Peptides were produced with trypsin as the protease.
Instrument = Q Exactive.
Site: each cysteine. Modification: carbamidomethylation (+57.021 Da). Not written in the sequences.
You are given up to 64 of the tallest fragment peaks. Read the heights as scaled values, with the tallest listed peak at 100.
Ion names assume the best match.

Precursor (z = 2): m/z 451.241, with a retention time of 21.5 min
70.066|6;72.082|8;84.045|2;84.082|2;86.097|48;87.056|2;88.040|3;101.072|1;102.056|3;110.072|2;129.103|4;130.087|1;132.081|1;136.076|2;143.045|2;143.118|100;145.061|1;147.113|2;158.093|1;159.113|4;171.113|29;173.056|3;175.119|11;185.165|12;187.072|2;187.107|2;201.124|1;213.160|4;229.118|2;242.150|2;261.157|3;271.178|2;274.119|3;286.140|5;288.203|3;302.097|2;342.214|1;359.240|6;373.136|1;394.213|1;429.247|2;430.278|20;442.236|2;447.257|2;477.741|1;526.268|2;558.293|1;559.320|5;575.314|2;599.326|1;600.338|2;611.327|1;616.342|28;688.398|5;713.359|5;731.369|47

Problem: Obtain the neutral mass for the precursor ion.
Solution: 900.467 Da, calculated as (m/z − 1.00728) × 2.

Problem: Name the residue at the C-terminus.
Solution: The residue is arginine (R).

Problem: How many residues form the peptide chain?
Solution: 9 residues long.

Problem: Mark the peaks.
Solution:
  143.12 a2
  86.10 imm L/I
  731.37 y7
  171.11 b2
  616.34 y6
  430.28 y4
  175.12 y1
  359.24 y3
  559.32 y5
  286.14 b3
  713.36 y7-H2O
  88.04 imm D
  288.20 y2
  102.06 imm E
  173.06 int DG
  229.12 int LD
  442.24 prec-H2O²⁺
  271.18 y2-NH3
  302.10 int DGE
  84.05 imm E-H2O
  187.07 int GE
  342.21 y3-NH3
  201.12 int LD-CO
  158.09 y1-NH3
  145.06 int DG-CO
  373.14 int DGEA

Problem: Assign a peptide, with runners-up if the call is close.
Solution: GLDGEAALR (almost certain, 99%)

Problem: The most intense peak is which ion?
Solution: m/z 143.118 is assigned as a2, that is, the first 2 residues (GL), charge 1+, minus CO.

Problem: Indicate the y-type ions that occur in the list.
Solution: y1, y2, y3, y4, y5, y6 and y7.

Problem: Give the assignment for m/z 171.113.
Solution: That's b2 at m/z 171.113, in other words the first 2 residues (GL), charge 1+.

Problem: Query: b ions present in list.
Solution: b2 and b3.